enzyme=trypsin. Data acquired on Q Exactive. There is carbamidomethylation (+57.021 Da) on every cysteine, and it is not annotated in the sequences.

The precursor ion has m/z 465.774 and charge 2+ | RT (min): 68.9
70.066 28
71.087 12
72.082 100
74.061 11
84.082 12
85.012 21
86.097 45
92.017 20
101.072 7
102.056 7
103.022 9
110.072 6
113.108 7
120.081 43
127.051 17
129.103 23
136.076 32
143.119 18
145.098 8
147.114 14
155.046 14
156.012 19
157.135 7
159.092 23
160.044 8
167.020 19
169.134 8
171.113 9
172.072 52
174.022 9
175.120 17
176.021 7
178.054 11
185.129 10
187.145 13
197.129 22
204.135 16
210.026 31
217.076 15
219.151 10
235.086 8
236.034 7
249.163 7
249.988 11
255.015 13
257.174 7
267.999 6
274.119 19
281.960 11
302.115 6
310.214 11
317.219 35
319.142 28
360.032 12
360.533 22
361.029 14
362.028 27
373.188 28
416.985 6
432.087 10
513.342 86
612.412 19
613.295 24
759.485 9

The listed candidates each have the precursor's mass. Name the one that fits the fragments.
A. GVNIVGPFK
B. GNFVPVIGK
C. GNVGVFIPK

Best fit: B

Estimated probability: 99%
Peak identities: imm P at 70.066 | imm V at 72.082 | imm K-NH3 at 84.082 | imm L/I at 86.097 | imm F at 120.081 | y1-H2O at 129.103 | IG-CO internal at 143.119 | y1 at 147.114 | b2-NH3 at 155.046 | VP-CO internal at 169.134 | IG internal at 171.113 | b2 at 172.072 | VP internal at 197.129 | y2 at 204.135 | y5 2+ at 257.174 | b3-NH3 at 302.115 | PVI internal at 310.214 | y3 at 317.219 | b3 at 319.142 | y5 at 513.342 | y6 at 612.412 | y7 at 759.485